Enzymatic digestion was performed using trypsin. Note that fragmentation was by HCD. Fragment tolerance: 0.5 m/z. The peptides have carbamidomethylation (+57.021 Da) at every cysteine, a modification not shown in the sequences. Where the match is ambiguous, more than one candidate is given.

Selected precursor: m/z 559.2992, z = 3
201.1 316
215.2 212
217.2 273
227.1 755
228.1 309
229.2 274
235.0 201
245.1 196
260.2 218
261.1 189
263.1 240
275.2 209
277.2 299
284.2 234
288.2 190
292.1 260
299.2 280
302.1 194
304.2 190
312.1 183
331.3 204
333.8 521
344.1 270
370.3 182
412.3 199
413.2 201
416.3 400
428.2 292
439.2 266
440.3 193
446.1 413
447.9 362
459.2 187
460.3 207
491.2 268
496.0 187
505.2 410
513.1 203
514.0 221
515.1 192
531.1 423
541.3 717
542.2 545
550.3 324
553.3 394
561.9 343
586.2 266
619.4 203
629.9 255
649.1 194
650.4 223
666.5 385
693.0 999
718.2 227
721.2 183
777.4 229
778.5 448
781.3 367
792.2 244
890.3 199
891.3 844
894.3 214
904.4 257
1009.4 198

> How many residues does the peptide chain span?
It has 13 residues.

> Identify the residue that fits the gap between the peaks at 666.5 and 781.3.
The step is 114.8; aspartate (D) has residue mass 115.0 and matches it.

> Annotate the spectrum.
288.2 y2, 416.3 y3, 553.3 y4, 666.5 y5, 333.8 y5^2, 781.3 y6, 894.3 y7, 447.9 y7^2, 1009.4 y8, 561.9 y9^2, 619.4 y10^2, 693.0 y11^2, 292.1 b2, 275.2 b2-NH3, 650.4 b5-NH3, 505.2 y8^2 or y12^3

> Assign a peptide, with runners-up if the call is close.
YKFDLDLDLHQLR
Estimated probability: 0.99
Competing matches: n/a

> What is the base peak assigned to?
Ion: y11^2. m/z: 693.0. Corresponds to the last 11 residues (FDLDLDLHQLR), charge 2+.